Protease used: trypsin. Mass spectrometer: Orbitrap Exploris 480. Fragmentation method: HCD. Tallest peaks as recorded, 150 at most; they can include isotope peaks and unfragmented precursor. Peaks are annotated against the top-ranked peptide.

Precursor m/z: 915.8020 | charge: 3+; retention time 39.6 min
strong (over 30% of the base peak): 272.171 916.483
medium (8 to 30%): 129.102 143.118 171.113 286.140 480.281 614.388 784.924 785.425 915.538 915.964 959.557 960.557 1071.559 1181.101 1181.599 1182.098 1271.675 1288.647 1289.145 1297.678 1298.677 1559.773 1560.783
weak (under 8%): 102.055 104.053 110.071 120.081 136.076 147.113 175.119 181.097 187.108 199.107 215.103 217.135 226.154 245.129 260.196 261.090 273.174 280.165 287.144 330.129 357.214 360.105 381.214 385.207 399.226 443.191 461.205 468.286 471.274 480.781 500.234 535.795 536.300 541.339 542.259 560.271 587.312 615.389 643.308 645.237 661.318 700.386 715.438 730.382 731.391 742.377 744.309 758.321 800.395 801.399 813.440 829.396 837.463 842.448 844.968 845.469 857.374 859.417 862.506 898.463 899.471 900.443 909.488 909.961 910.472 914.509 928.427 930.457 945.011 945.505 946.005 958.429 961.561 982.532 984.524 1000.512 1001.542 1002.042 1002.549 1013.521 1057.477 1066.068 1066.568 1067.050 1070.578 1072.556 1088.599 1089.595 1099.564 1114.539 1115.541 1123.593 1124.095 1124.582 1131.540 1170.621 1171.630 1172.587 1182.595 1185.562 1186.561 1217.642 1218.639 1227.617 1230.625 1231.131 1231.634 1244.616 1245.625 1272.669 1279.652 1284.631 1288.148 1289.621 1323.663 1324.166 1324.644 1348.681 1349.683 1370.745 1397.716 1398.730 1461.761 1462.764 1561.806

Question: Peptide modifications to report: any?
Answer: No, nothing to report.

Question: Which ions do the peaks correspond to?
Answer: 102.055 (Imm-E) | 104.053 (Imm-M) | 120.081 (Imm-F) | 129.102 (y1-H2O) | 143.118 (a2) | 147.113 (y1) | 171.113 (b2) | 260.196 (y2) | 286.140 (b3) | 287.144 (b3 M+1) | 330.129 (int DVD) | 357.214 (a4) | 360.105 (int DDE) | 385.207 (b4) | 471.274 (y8-H2O²⁺) | 480.281 (y8²⁺) | 480.781 (y8²⁺ M+1) | 500.234 (b5) | 535.795 (y9-H2O²⁺) | 536.300 (y9-H2O²⁺ M+1) | 614.388 (y5) | 615.389 (y5 M+1) | 715.438 (y6) | 731.391 (y12²⁺) | 744.309 (b7) | 829.396 (b15²⁺) | 844.968 (y14²⁺) | 845.469 (y14²⁺ M+1) | 862.506 (y7) | 909.488 (y15²⁺) | 928.427 (b9) | 945.011 (y16²⁺) | 945.505 (y16²⁺ M+1) | 946.005 (y16²⁺ M+2) | 959.557 (y8) | 960.557 (y8 M+1) | 961.561 (y8 M+2) | 1001.542 (y17²⁺) | 1002.042 (y17²⁺ M+1) | 1002.549 (y17²⁺ M+2) | 1057.477 (b10) | 1066.068 (y18²⁺) | 1066.568 (y18²⁺ M+1) | 1070.578 (y9-H2O) | 1071.559 (y9-NH3) | 1072.556 (y9-NH3 M+1) | 1088.599 (y9) | 1089.595 (y9 M+1) | 1123.593 (y19²⁺) | 1124.095 (y19²⁺ M+1) | 1172.587 (y20-NH3²⁺) | 1181.101 (y20²⁺) | 1181.599 (y20²⁺ M+1) | 1182.098 (y20²⁺ M+2) | 1182.595 (y20²⁺ M+3) | 1185.562 (b11) | 1186.561 (b11 M+1) | 1217.642 (y10) | 1218.639 (y10 M+1) | 1230.625 (y21²⁺) | 1231.131 (y21²⁺ M+1) | 1231.634 (y21²⁺ M+2) | 1284.631 (b12) | 1288.148 (y22²⁺) | 1288.647 (y22²⁺ M+1) | 1289.145 (y22²⁺ M+2) | 1323.663 (y23²⁺) | 1324.166 (y23²⁺ M+1) | 1348.681 (y11) | 1349.683 (y11 M+1) | 1397.716 (b13) | 1398.730 (b13 M+1) | 1461.761 (y12) | 1462.764 (y12 M+1)

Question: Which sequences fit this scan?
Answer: {"VADVDDELAEKVLMEEPFTPKELK": 0.99}
Further peaks fit a co-eluting peptide: FDPTVTVSFHLTVDPR, charge 2, m/z 915.98; its peaks: 175.119 (y1) | 272.171 (y2) | 461.205 (b4) | 560.271 (b5) | 587.312 (y5) | 661.318 (b6) | 837.463 (y7) | 984.524 (y8) | 1131.540 (b10) | 1170.621 (y10) | 1271.675 (y11) | 1370.745 (y12) | 1559.773 (b14)